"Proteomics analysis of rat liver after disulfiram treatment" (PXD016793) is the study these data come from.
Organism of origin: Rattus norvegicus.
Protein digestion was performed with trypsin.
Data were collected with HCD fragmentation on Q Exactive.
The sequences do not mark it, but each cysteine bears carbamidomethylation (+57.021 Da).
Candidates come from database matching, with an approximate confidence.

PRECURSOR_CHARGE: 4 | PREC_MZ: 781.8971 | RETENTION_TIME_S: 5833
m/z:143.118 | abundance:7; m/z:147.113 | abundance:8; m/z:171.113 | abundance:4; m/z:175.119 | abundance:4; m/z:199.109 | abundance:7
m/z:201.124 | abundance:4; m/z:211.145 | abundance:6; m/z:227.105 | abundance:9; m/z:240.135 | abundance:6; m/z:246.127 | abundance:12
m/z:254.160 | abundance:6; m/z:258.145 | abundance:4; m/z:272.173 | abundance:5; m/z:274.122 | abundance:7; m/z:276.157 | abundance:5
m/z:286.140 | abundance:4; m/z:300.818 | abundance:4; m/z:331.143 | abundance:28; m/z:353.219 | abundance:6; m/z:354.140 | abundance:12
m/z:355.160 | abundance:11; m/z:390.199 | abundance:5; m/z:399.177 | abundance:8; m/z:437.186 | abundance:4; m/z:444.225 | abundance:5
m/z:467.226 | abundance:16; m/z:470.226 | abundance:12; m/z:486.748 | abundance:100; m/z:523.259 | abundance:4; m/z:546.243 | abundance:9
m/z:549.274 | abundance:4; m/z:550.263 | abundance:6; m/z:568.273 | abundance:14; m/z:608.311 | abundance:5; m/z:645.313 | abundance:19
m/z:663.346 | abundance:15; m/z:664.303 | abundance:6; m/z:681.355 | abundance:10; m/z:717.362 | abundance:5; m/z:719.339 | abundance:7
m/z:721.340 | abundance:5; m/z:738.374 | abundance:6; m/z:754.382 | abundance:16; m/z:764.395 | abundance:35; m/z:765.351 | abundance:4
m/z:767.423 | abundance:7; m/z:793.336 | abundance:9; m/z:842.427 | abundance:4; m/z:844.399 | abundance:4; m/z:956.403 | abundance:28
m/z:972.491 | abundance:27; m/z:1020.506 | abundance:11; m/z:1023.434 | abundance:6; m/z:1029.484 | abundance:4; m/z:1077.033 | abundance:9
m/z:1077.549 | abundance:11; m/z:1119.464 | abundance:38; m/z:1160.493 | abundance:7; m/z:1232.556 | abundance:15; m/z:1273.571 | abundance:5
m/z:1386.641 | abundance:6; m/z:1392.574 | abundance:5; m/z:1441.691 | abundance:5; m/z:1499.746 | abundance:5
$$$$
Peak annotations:
- y1 +K, 147.113
- y5, 719.339
- y7 +PR, 972.491
- y7^2, 486.748
- y12, 1441.691
- y12^2, 721.340
- b2 +IP, 211.145
- b7, 767.423
- b12^2, 681.355
- b15^2 +AHN, 842.427
- b20^2, 1077.033
- y11-NH3^2, 664.303
- int TGV-H2O, 240.135
- int TGV, 258.145
- int PEQ, 355.160
- int PRPEQ, 608.311
Top candidate: IPEQSVLLLHACAHNPTGVDPRPEQW(diox)K, 0.35
Measured neutral mass: 3123.559 Da